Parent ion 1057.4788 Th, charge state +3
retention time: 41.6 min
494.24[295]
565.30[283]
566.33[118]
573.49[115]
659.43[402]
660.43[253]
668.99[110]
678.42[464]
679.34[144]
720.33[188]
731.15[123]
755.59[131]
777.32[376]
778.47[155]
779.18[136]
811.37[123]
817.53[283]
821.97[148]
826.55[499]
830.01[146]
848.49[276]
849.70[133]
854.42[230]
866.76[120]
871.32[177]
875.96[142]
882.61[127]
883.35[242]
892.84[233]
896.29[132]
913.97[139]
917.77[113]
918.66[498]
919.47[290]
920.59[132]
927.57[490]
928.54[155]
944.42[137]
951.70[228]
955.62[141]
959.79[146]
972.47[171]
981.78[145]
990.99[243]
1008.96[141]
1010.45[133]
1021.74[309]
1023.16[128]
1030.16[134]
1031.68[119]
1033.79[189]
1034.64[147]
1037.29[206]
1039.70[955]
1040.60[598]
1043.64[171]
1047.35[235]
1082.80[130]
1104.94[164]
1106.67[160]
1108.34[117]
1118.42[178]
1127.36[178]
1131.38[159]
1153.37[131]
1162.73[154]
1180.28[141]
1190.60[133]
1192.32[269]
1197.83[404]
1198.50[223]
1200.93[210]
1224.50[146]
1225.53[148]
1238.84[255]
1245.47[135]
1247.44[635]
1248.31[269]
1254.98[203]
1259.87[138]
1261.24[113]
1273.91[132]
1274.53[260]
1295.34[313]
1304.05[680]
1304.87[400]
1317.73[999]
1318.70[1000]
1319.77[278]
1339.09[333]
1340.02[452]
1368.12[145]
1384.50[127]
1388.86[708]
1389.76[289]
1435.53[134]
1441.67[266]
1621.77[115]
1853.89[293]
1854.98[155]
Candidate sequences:
1. NSSHDYADFADLVDTMAPETAAAVLAGM[Oxidation]DR: 99%
Chemical formula: C133H204N36O50S2 | Monoisotopic mass: 3169.3968 Da | Precursor error: +5.6 ppm | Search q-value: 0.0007 | Protein: Heme uptake protein MmpL11 (mmpL11, P9WJT9) | Position in protein: 877-906 | Measured neutral mass: 3169.415 Da | Residues whose order the peaks leave open: N1-L12, V13-T15, P18-A22, G27-R30
Matched peaks: {"494.24": "y(4)", "565.30": "y(5)", "566.33": "y(5)+i", "659.43": "y(13)^2", "668.99": "b(12)^2", "678.42": "y(6)", "679.34": "y(6)+i", "777.32": "y(7)", "778.47": "y(7)+i", "817.53": "b(15)-H2O^2", "826.55": "b(15)^2", "848.49": "y(8)", "927.57": "b(17)^2", "1197.83": "b(23)^2", "1247.44": "b(24)^2", "1304.05": "b(25)^2", "1317.73": "y(13)", "1339.09": "b(26)^2", "1388.86": "y(14)", "1389.76": "y(14)+i", "1853.89": "b(17)", "1854.98": "b(17)+i"}

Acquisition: The origin of the sample is Mycobacterium tuberculosis variant bovis BCG. Recorded for this sample: strain: BCG; material: membrane vesicles; extract: SDS-PAGE in-gel tryptic digest. The digesting enzyme was trypsin. Tandem mass spectra were obtained on LTQ Orbitrap Velos Pro. MS2 resolution: low (0.5 m/z tolerance).